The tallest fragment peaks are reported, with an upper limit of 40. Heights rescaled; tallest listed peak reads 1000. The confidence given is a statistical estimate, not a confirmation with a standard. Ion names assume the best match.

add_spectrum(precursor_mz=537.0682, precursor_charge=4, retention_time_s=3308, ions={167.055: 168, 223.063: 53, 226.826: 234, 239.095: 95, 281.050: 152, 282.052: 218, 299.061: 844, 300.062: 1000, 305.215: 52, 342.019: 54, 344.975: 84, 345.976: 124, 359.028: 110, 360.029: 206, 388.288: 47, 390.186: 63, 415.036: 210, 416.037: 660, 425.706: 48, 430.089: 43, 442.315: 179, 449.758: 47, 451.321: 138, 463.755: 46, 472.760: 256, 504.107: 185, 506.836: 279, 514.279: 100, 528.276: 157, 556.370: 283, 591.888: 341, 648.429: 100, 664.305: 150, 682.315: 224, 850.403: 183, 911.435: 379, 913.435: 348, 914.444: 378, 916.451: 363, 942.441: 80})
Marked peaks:
591.888 y5++
556.370 y4++
506.836 y3++
682.315 b7
850.403 b9
442.315 y2++
664.305 b7-H2O
451.321 y1
648.429 y6++
390.186 b8++
305.215 whole tag
425.706 b9++
Top hit: SHDGLTAPAIAVEK(tmtpro)K(tmtpro)
Assignment confidence: high, 99%
Mods: a TMTpro tag on K14 and a TMTpro tag on K15 | Mass error: -0.6 ppm | Share of listed intensity explained: 24% | Protein's organism: Bdellovibrio bacteriovorus | Precursor neutral mass: 2144.244 Da | Order not fixed by the main ion series: S1-A7

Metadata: The digestion used trypsin. MS used: Orbitrap Fusion Lumos.